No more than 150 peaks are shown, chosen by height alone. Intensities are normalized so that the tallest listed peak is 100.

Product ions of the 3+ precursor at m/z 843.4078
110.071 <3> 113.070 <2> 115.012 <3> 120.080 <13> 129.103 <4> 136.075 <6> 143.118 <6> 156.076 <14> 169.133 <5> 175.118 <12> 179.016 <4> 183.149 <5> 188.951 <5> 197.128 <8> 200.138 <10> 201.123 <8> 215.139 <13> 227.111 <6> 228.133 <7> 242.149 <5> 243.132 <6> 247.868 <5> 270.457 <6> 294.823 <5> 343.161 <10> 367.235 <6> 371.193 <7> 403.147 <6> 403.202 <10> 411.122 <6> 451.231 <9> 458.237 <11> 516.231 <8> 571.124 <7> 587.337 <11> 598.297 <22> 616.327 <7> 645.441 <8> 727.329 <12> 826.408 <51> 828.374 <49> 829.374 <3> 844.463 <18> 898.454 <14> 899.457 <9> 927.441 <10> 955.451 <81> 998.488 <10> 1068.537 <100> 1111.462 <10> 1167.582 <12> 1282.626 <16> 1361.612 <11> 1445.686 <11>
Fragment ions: y1 +R 175.118, y3 +FE 451.231, y4 +F 598.297, y5 +E 727.329, y6 +V 826.408, y7 +E 955.451, y8 +I 1068.537, y9 +V 1167.582, y10 +D 1282.626, b4 403.202, b13 1361.612, b5-H2O 516.231, int. TI-H2O 197.128, int. LS 201.123, int. TI 215.139, int. IE 243.132, int. QDV 343.161, F immonium 120.080
Sequence: MTIGMPGLSETQDVIEVEFFER - 90%
Error: +1.6 ppm
Matched intensity: 57%
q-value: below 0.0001
Observed mass: 2527.202 Da
Residues whose order the peaks leave open: M1-G4, M5-Q12, F20-E21

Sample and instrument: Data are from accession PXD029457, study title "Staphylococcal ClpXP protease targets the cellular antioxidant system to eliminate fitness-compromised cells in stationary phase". Sample from Staphylococcus aureus. The proteins underwent trypsin digestion. The spectra were recorded on Orbitrap Fusion Lumos.